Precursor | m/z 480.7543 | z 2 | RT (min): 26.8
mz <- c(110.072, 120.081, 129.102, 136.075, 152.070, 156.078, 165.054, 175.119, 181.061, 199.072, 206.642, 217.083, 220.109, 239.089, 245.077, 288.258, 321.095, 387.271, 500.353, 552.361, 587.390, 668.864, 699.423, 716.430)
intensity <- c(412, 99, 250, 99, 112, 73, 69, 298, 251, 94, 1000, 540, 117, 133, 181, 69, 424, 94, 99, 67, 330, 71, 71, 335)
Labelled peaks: {"y1": 175.119, "a2": 217.083, "b2": 245.077, "y3": 387.271, "y4": 500.353, "y5": 587.390, "y6": 716.430}
Proposed peptide: DEESLVIR [99%]
Precursor mass error: +1.7 ppm | Bonds covered: 5 of 7 | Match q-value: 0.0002 | Protein match: Ferritin-like-encapsulin shell fusion protein (enc, Q8U1L4) | Observed mass: 959.494 Da

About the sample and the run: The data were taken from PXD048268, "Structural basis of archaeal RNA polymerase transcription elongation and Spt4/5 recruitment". The sample was prepared from Pyrococcus furiosus. His-tag pulldown on MagneHis beads from lysed cells, acetone precipitation, SDS-PAGE with 23 gel slices, in-gel trypsin digestion, C18 nanoLC, Q Exactive HF DDA Top30; Mascot-merged results per lane. Sample conditions: strain: HisOnly; material: His-tag affinity eluate from cell lysate; genotype: plasmid expressing 6xHis-tag only; treatment: pulldown bait: His-tag only (control); time: 12 hours growth; medium: half-strength SME with yeast extract, peptone, pyruvate; setting: 95 °C, anaerobic. The proteins underwent trypsin digestion. The mass spectrometer was Q Exactive HF.